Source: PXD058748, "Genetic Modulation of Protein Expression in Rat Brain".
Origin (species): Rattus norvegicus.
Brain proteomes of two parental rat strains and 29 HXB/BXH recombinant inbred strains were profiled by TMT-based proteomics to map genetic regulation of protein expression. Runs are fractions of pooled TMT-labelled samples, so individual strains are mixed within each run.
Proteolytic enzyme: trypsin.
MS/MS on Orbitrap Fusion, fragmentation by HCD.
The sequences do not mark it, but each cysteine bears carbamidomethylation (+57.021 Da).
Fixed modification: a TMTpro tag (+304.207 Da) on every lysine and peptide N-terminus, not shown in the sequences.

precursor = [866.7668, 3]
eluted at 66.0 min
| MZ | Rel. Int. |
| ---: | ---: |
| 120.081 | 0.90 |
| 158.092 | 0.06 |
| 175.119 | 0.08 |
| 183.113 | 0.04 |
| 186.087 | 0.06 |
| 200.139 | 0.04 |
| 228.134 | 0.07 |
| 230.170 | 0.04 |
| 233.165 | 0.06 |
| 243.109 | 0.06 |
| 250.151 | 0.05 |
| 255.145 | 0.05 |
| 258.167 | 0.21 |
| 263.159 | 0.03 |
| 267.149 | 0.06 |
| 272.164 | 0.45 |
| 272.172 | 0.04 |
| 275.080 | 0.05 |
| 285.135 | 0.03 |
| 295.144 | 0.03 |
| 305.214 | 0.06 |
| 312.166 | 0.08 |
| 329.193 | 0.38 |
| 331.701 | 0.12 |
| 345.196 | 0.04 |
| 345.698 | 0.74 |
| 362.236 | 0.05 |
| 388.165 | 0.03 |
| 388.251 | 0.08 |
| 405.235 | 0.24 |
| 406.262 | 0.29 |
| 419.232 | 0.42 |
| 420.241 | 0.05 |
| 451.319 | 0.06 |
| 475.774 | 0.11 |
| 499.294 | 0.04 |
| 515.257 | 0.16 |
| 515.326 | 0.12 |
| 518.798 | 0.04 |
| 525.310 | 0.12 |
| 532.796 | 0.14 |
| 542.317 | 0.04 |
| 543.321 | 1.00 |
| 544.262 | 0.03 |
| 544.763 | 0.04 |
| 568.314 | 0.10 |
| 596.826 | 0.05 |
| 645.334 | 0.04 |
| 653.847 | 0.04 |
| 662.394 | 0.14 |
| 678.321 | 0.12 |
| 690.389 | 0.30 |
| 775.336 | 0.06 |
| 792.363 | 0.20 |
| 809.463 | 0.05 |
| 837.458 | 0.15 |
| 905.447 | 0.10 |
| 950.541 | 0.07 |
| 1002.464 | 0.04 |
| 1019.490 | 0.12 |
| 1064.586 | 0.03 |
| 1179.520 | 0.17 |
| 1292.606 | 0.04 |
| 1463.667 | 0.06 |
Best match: THFFLNAGNLCNLNYGEGPR - confident
Modifications: only the fixed ones | Elemental formula: C109[13C]7H173N31[15N]2O33S | Calculated mass: 2597.2770 Da | Error: +0.6 ppm | Backbone bonds with an ion: 18 of 19 | Order not fixed by the main ion series: G16-E17
Fragment matches: 120.08 -> Imm-F; 158.09 -> y1-NH3; 175.12 -> y1; 186.09 -> int(NA); 200.14 -> int(LN-CO); 228.13 -> int(LN); 243.11 -> int(NAG); 255.15 -> y2-NH3; 263.16 -> b2-H2O²⁺; 267.15 -> int(FF-CO); 272.16 -> b2²⁺; 272.17 -> y2; 275.08 -> int(CN); 285.14 -> int(HF); 295.14 -> int(FF); 305.21 -> whole tag; 312.17 -> y3-NH3; 329.19 -> y3; 345.70 -> b3²⁺; 388.17 -> int(NLC); 406.26 -> b1; 419.23 -> b4²⁺; 475.77 -> b5²⁺; 515.26 -> y5; 515.33 -> a2; 525.31 -> b2-H2O; 532.80 -> b6²⁺; 543.32 -> b2; 568.31 -> b7²⁺; 596.83 -> b8²⁺; 645.33 -> b9-NH3²⁺; 653.85 -> b9²⁺; 662.39 -> a3; 678.32 -> y6; 690.39 -> b3; 775.34 -> y7-NH3; 792.36 -> y7; 809.46 -> a4; 837.46 -> b4; 905.45 -> y8; 950.54 -> b5; 1002.46 -> y9-NH3; 1019.49 -> y9; 1064.59 -> b6; 1179.52 -> y10; 1292.61 -> y11; 1463.67 -> y13